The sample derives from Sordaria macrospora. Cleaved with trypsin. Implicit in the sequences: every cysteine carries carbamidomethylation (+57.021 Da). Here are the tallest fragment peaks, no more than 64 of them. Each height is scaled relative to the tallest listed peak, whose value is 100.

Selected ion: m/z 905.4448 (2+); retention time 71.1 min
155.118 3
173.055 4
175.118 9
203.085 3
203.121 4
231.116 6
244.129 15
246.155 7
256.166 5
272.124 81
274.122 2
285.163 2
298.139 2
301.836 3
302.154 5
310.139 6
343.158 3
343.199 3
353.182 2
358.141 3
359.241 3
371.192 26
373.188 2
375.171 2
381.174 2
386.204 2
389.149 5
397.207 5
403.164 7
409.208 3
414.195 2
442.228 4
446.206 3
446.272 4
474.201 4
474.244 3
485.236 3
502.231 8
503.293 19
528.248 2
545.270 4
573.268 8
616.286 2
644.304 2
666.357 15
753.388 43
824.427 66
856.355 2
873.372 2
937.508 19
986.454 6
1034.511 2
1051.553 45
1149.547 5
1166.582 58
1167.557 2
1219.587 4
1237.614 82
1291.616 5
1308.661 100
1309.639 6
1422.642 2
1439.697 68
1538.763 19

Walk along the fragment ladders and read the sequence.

The precursor, m/z 905.4448 with charge state 2+, has neutral mass 1808.875 Da.

y fragments, read from the C-terminus, starting with one water and one proton (19.018):
y1 175.118: +156.100 = R
y2 246.155: +71.037 = A
y3 359.241: +113.086 = L/I
y4 446.272: +87.031 = S
y5 503.293: +57.021 = G
y6 666.357: +163.064 = Y
y7 753.388: +87.031 = S
y8 824.427: +71.039 = A
y9 937.508: +113.081 = L/I
y10 1051.553: +114.045 = N
y11 1166.582: +115.029 = D
y12 1237.614: +71.032 = A
y13 1308.661: +71.047 = A
y14 1439.697: +131.036 = M
y15 1538.763: +99.066 = V
Remaining mass between the last y ion and MH+: 271.12 = a mass that would fit D + R

Series: b; read from: N-terminus; start: a proton (1.007):
b2 173.055: +172.048 = a mass that would fit D + G
b3 272.124: +99.069 = V
b4 371.192: +99.068 = V
b5 502.231: +131.039 = M
b6 573.268: +71.037 = A
b7 644.304: +71.036 = A
b9 873.372: +229.068 = a mass that would fit D + N
b10 986.454: +113.082 = L/I

Reading, N- to C-terminus: <gap 172.048>VVMAADNLASYGSLAR (unresolved stretches are given as masses). Read L as L or I.

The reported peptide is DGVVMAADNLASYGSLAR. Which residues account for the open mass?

Gap 172.048 -> DG (172.048)
Peptide mass: 1808.873 Da (calculated).

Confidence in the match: 0.99
Fragment annotation:
m/z 173.055: b2
m/z 175.118: y1
m/z 203.085: int(MA)
m/z 203.121: int(VM-CO)
m/z 231.116: int(VM)
m/z 244.129: a3
m/z 246.155: y2
m/z 256.166: int(GVV)
m/z 272.124: b3
m/z 274.122: int(MAA)
m/z 302.154: int(VMA)
m/z 343.199: a4
m/z 353.182: b4-H2O
m/z 359.241: y3
m/z 371.192: b4
m/z 373.188: int(VMAA)
m/z 386.204: int(NLAS)
m/z 389.149: int(MAAD)
m/z 414.195: int(ADNL)
m/z 446.272: y4
m/z 502.231: b5
m/z 503.293: y5
m/z 573.268: b6
m/z 644.304: b7
m/z 666.357: y6
m/z 753.388: y7
m/z 824.427: y8
m/z 856.355: b9-NH3
m/z 873.372: b9
m/z 937.508: y9
m/z 986.454: b10
m/z 1051.553: y10
m/z 1149.547: y11-NH3
m/z 1166.582: y11
m/z 1237.614: y12
m/z 1291.616: y13-NH3
m/z 1308.661: y13
m/z 1439.697: y14
m/z 1538.763: y15